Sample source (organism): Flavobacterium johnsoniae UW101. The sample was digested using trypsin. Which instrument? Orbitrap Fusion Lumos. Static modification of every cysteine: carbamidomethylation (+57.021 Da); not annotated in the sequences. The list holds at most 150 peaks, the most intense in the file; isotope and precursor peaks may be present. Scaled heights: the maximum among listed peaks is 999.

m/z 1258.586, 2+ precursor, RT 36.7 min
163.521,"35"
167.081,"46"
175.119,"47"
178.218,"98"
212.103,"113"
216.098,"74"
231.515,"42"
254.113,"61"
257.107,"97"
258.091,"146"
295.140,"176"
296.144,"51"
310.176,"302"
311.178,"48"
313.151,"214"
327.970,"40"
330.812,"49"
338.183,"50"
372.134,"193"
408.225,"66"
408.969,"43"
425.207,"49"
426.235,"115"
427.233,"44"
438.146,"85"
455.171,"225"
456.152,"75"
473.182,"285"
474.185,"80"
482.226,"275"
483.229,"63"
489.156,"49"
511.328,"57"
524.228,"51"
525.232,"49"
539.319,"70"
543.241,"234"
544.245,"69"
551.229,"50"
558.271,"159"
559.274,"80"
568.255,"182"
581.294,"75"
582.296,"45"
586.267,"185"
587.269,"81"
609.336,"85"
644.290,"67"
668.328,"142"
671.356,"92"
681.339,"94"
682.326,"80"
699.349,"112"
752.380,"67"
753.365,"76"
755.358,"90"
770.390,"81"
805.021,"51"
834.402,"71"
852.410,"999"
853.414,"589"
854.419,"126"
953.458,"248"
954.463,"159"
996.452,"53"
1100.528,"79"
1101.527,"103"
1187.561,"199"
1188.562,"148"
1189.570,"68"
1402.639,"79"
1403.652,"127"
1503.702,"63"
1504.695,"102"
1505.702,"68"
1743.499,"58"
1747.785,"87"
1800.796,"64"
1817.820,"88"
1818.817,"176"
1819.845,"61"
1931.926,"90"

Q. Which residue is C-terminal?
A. Lysine, i.e. K.

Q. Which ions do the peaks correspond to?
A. 310.176 (y(2) +YK); 425.207 (y(3) +D); 482.226 (y(4) +G); 581.294 (y(5) +V); 668.328 (y(6) +S); 755.358 (y(7) +S); 852.410 (y(8) +P); 953.458 (y(9) +T); 1100.528 (y(10) +F); 1187.561 (y(11) +S); 1402.639 (y(13) +SQ); 1503.702 (y(14) +T); 1817.820 (y(17) +ANE); 258.091 (b(2) +CP); 372.134 (b(3) +N); 473.182 (b(4) +T); 586.267 (b(5) +L); 699.349 (b(6) +L); 770.390 (b(7) +A); 834.402 (y(8)-H2O); 1800.796 (y(17)-NH3); 455.171 (b(4)-H2O); 456.152 (b(4)-NH3); 568.255 (b(5)-H2O); 681.339 (b(6)-H2O); 682.326 (b(6)-NH3); 752.380 (b(7)-H2O); 753.365 (b(7)-NH3); 996.452 (b(9)-NH3); 558.271 (a(5)); 671.356 (a(6)); 212.103 (internal PN); 216.098 (internal NT); 295.140 (internal PNT-H2O); 313.151 (internal PNT); 426.235 (internal PNTL); 539.319 (internal PNTLL); 543.241 (internal PSSVGD); 296.144 (internal PNT-H2O M+1); 311.178 (y(2) M+1); 474.185 (b(4) M+1); 483.229 (y(4) M+1); 544.245 (internal PSSVGD M+1); 559.274 (a(5) M+1); 582.296 (y(5) M+1); 587.269 (b(5) M+1); 853.414 (y(8) M+1); 854.419 (y(8) M+2); 954.463 (y(9) M+1); 1101.527 (y(10) M+1); 1188.562 (y(11) M+1); 1189.570 (y(11) M+2); 1403.652 (y(13) M+1); 1504.695 (y(14) M+1); 1505.702 (y(14) M+2); 1818.817 (y(17) M+1)

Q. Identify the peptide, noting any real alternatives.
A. CPNTLLANETSQSFTPSSVGDYK, 99%

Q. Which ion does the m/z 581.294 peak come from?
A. The identity of the m/z 581.294 peak is y(5): the last 5 residues (VGDYK), charge 1+.

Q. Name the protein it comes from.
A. Conserved repeat domain protein (Fjoh_2687, A5FGF2), residues 1393 to 1415.